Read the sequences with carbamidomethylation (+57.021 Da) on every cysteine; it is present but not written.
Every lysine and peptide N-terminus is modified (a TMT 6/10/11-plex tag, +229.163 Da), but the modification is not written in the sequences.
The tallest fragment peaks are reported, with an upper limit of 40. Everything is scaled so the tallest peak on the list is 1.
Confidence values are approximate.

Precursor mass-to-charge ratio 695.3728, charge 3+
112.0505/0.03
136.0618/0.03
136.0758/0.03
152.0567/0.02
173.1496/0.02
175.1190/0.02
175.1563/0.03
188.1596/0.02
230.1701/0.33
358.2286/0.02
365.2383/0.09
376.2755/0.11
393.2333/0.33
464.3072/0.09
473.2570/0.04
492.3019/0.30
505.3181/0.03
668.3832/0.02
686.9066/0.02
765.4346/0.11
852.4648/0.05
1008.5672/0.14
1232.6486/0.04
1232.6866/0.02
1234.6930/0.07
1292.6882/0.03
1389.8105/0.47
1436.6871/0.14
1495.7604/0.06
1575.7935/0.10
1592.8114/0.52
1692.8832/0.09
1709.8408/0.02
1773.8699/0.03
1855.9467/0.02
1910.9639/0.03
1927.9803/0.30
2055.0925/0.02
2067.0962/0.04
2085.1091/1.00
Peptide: YVPPSSTDRSPYEK
Confidence: 99%
Elemental formula: C88[13C]8H148N20[15N]2O29
Monoisotopic mass: 2083.0992 Da
Share of listed intensity explained: 48%
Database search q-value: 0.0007
Observed mass: 2083.097 Da
Assigned peaks: imm. Y 136.08, whole tag 230.17, a1 365.24, y1 376.28, b1 393.23, a2 464.31, b2 492.30, y2 505.32, y3 668.38, y4 765.43, y5 852.46, y6 1008.57, b9 1232.65, y11 1495.76, y12-NH3 1575.79, y12 1592.81

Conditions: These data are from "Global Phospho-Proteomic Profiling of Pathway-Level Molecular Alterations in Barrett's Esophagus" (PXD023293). Species: Homo sapiens. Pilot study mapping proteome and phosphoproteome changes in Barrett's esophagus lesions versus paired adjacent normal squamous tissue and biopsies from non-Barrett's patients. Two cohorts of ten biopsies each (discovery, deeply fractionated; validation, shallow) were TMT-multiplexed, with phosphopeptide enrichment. Sample conditions: material: esophageal biopsy; multiplexed: Barrett's esophagus, paired adjacent normal and non-Barrett's control biopsies. Proteolysis was carried out with trypsin. Data were collected on Q Exactive HF-X. Charge deconvolution was applied to those fragments whose charge was readable.